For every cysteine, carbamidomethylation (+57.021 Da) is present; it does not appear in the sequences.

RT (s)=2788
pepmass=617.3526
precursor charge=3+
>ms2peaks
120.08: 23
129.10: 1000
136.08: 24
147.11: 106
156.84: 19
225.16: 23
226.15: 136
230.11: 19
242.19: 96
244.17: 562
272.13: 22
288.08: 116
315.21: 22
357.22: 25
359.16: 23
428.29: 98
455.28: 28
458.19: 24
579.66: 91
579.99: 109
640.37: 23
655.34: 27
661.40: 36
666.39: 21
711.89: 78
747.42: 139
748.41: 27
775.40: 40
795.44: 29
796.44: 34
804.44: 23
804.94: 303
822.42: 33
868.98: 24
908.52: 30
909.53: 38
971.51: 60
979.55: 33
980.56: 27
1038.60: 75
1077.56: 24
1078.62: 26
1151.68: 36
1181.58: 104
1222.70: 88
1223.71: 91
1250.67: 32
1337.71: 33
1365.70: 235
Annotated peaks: y1-H2O 129.10, y2 244.17, y15^2+ 804.94, y14^2+ 747.42, int(DGD) 288.08, y16^3+ M+1 579.99, y1 147.11, y4 428.29, b2 242.19, y16^3+ 579.66, b13^2+ 711.89, y9 1038.60, y12^2+ 661.40, y10 1151.68, y8^2+ 455.28, b3 357.22, y16^2+ 868.98, b2-NH3 225.16, y6 640.37, y3 315.21, int(GDV) 272.13
Candidate sequences:
1. LKDGDVALEIRPDLAPK, 99%
Chemical formula: C82H140N22O26 | Mass error: +2.7 ppm | Explained intensity: 69% | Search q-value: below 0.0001 | Protein: Probable peptidyl-prolyl cis-trans isomerase (ppi, Q57D43) | Location: 37-53 | Species: Brucella abortus | Neutral mass: 1849.036 Da

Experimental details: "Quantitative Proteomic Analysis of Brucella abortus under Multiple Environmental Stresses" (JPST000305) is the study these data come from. The sample comes from Brucella abortus. The sample: strain: 104-M; material: cells. Digestion of the proteins employed trypsin. The peptides were measured on Q Exactive.